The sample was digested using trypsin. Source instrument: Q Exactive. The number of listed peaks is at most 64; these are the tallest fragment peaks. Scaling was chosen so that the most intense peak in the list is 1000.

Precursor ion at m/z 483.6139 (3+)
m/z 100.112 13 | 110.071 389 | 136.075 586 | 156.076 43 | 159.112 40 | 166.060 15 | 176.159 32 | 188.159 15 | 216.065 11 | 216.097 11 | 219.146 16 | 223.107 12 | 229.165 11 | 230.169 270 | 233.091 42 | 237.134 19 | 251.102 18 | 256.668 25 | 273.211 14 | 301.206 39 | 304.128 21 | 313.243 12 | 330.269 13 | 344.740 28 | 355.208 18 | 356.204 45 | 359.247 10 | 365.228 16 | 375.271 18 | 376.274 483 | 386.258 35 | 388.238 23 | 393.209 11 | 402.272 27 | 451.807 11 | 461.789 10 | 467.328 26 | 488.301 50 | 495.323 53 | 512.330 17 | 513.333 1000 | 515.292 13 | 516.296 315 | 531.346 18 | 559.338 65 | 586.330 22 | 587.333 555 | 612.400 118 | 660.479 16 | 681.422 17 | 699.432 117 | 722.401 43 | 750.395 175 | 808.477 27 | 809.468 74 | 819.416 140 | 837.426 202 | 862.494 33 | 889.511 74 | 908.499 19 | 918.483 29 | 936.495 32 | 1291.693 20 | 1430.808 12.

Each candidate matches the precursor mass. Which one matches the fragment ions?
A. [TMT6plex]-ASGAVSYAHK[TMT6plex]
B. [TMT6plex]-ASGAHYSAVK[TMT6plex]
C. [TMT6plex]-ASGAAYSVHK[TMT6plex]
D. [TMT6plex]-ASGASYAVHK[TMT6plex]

Which one? C, [TMT6plex]-ASGAAYSVHK[TMT6plex]. Matched ions (b and y): 6 for A, 4 for B, 12 for C and 8 for D.

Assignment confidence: 0.99
Peak labels: {"immonium H": 110.071, "immonium Y": 136.075, "int(SGA)": 216.097, "int(YS-CO)": 223.107, "whole tag": 230.169, "int(YS-H2O)": 233.091, "int(VH)": 237.134, "int(YS)": 251.102, "a1": 273.211, "b1": 301.206, "y1-NH3": 359.247, "y1": 376.274, "b2": 388.238, "a4": 488.301, "y2-H2O": 495.323, "y2": 513.333, "b4": 516.296, "a5": 559.338, "b5": 587.333, "y3": 612.400, "y4-H2O": 681.422, "y4": 699.432, "a6": 722.401, "b6": 750.395, "b7-H2O": 819.416, "b7": 837.426, "y5": 862.494, "a8": 908.499, "b8-H2O": 918.483, "b8": 936.495}